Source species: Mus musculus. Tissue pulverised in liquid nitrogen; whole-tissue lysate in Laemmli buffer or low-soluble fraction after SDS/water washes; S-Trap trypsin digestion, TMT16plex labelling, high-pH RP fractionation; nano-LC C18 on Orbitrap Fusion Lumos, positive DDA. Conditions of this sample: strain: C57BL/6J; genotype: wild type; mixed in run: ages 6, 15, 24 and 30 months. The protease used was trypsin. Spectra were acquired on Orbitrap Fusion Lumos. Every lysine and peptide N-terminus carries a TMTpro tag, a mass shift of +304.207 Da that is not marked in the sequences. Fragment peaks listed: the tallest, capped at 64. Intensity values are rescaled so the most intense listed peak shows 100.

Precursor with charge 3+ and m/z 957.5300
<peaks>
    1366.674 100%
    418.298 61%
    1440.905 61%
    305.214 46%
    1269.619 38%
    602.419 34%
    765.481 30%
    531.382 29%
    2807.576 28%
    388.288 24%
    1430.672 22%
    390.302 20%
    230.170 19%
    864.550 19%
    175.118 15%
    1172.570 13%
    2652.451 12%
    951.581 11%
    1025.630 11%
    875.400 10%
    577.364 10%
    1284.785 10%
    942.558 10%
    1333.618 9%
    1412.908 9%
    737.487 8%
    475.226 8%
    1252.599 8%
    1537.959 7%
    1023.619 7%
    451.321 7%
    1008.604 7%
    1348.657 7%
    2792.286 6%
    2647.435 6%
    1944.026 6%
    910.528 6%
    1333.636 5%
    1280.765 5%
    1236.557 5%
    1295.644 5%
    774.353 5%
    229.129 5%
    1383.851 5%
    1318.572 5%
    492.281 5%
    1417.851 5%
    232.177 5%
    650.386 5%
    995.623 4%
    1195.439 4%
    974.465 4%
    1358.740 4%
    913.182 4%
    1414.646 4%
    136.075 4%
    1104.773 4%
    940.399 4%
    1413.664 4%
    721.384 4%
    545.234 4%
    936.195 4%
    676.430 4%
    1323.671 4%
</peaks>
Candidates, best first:
- IIAYVSGKPPPTVTWSM[+15.9949]NER [99%]
Modifications: oxidation on M17; Molecular formula: C118[13C]14H210N28[15N]4O36S; Error: +0.8 ppm; Share of listed intensity explained: 69%; Cleavages seen: 11 of 19; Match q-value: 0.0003; Organism: Mus musculus; Precursor neutral mass: 2869.568 Da; Order taken from the database: P11-E19
Fragment annotation:
* 1366.67 = y12-CH4SO
* 418.30 = b1
* 1440.91 = b8
* 305.21 = intact tag
* 1269.62 = y11-CH4SO
* 602.42 = b3
* 765.48 = b4
* 531.38 = b2
* 1430.67 = y12
* 390.30 = a1
* 864.55 = b5
* 175.12 = y1
* 1172.57 = y10-CH4SO
* 951.58 = b6
* 875.40 = y7-CH4SO
* 577.36 = int. SGK
* 1333.62 = y11
* 1412.91 = a8
* 737.49 = a4
* 1537.96 = b9
* 1008.60 = b7
* 1236.56 = y10
* 774.35 = y6-CH4SO
* 492.28 = int. PPPTV
* 974.47 = y8-CH4SO
* 136.08 = imm(Y)
* 936.20 = p-CH4SO^3
* 676.43 = int. VSGK